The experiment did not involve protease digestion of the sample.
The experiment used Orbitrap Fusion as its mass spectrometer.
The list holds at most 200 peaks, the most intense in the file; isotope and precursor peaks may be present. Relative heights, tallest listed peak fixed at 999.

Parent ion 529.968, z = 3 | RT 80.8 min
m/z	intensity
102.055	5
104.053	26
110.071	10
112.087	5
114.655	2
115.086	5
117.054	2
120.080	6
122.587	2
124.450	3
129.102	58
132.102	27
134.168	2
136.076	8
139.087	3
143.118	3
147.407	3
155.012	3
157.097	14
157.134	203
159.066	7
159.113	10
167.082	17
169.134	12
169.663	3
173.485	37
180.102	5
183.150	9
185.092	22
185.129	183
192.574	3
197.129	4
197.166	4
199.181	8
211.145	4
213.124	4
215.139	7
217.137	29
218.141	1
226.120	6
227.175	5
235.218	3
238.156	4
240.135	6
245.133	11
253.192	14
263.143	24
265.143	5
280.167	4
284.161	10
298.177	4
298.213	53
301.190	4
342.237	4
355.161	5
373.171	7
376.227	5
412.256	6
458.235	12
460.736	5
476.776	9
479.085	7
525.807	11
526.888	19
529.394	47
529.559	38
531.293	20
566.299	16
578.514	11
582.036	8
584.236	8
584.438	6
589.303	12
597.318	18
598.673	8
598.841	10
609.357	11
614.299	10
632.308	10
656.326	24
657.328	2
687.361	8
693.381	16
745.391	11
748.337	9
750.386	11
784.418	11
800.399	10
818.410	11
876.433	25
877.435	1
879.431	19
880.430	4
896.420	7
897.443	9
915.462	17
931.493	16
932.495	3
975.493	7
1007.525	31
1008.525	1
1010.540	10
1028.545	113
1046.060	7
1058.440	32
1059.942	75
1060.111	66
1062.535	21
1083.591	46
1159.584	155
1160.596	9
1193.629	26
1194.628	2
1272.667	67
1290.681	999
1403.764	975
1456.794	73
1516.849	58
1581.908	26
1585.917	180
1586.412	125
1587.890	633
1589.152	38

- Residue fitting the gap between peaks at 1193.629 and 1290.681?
  That is a gap of 97.052, so it matches proline (P) (residue mass 97.053).

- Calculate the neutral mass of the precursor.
  Using (m/z − 1.00728) × 3, the mass is 1586.882 Da.

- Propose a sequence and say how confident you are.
  ALLPSVKEDKMLML [0.99]

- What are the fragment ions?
  1290.681 (y11), 1403.764 (y12), 1587.890 (p), 157.134 (a2), 185.129 (b2), 1456.794 (b13), 1272.667 (y11-H2O), 1516.849 (y13), 298.213 (b3), 1007.525 (y8), 132.102 (y1), 1193.629 (y10), 104.053 (M immonium), 263.143 (y2), 656.326 (PSVKED internal), 185.092 (PS internal), 879.431 (y7), 597.318 (y10^2), 167.082 (PS-H2O internal), 693.381 (y12-H2O^2), 157.097 (PS-CO internal), 750.386 (y6), 245.133 (y2-H2O), 284.161 (PSV internal), 183.150 (LP-CO internal), 199.181 (LL-CO internal), 373.171 (KED internal), 412.256 (PSVK internal), 102.055 (E immonium), 355.161 (KED-H2O internal), 376.227 (y3), 227.175 (LL internal), 298.177 (LPS internal), 211.145 (LP internal), 280.167 (LPS-H2O internal), 880.430 (y7+i), 657.328 (PSVKED internal+i), 1194.628 (y10+i), 1008.525 (y8+i)

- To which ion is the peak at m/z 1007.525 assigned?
  The peak at m/z 1007.525 is the ion y8, which here means the last 8 residues (KEDKMLML), charge 1+.

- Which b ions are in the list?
  b2, b3 and b13.